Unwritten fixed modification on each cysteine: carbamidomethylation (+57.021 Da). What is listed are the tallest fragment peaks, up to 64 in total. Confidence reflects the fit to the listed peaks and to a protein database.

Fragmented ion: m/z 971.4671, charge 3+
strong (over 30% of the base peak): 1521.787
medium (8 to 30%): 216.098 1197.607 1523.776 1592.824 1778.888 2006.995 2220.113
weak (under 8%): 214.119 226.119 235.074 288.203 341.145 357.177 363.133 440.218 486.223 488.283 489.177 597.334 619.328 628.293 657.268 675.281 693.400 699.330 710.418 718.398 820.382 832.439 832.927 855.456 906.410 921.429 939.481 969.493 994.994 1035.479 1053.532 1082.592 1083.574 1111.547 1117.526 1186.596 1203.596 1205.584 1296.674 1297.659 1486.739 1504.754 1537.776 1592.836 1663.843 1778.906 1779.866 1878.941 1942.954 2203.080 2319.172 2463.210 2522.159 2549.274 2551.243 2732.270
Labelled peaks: 288.203 = y2 +IR; 488.283 = y4 +AE; 619.328 = y5 +M; 718.398 = y6 +V; 855.456 = y7 +H; 969.493 = y8 +N; 1197.607 = y10 +DL; 1296.674 = y11 +V; 1521.787 = y13 +PQ; 1592.824 = y14 +A; 1663.843 = y15 +A; 832.439 = y15++; 1778.888 = y16 +D; 939.481 = y17++ +V; 2006.995 = y18 +E; 1053.532 = y19++ +V; 2220.113 = y20 +N; 2319.172 = y21 +V; 1203.596 = y22++ +S; 2463.210 = y23 +G; 216.098 = b2 +SQ; 363.133 = b3 +M[Oxidation]; 906.410 = b9; 1504.754 = y13-NH3; 994.994 = y18-H2O++; 2203.080 = y20-NH3; 489.177 = b5-H2O; 675.281 = b7-H2O; 214.119 = int VN; 226.119 = int PQ; 235.074 = int M[Oxidation]S; 357.177 = int VDAA; 440.218 = int PQVD
Hits: {"SQM[Oxidation]SGSVNVEVDAAPQVDLNHVMAEIR": "very high"}
Molecular formula: C120H198N36O44S2; Calculated mass: 2911.3804 Da; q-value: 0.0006; Precursor neutral mass: 2911.379 Da; Stretches of unproven order: S1-Q2, P15-Q16, D18-L19, A24-E25, I26-R27

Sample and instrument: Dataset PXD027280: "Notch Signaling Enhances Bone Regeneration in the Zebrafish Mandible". Taxonomy: Danio rerio. The sample: material: regenerating mandible tissue. Proteins were digested with trypsin. Note that the instrument was Q Exactive HF. Fragment m/z values are singly charged equivalents where a charge could be assigned, and as recorded otherwise.